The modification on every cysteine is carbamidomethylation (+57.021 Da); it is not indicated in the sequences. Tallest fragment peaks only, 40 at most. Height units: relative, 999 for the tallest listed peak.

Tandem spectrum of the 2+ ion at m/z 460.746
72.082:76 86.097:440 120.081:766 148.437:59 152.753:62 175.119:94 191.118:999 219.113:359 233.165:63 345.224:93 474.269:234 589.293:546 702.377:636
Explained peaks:
- V immonium, 72.082
- L/I immonium, 86.097
- F immonium, 120.081
- y1+, 175.119
- a2+, 191.118
- b2+, 219.113
- y3+, 345.224
- y4+, 474.269
- y5+, 589.293
- y6+, 702.377
Ranked matches: {"AFIDEVAR": "confident"}
Modifications: none
Elemental formula: C41H65N11O13
Share of listed intensity explained: 96%
Bonds covered: 5 of 7

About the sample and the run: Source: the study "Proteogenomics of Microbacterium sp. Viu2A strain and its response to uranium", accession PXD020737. The sample material stems from Microbacterium sp. The proteins were cleaved with trypsin. Spectra from Q Exactive HF.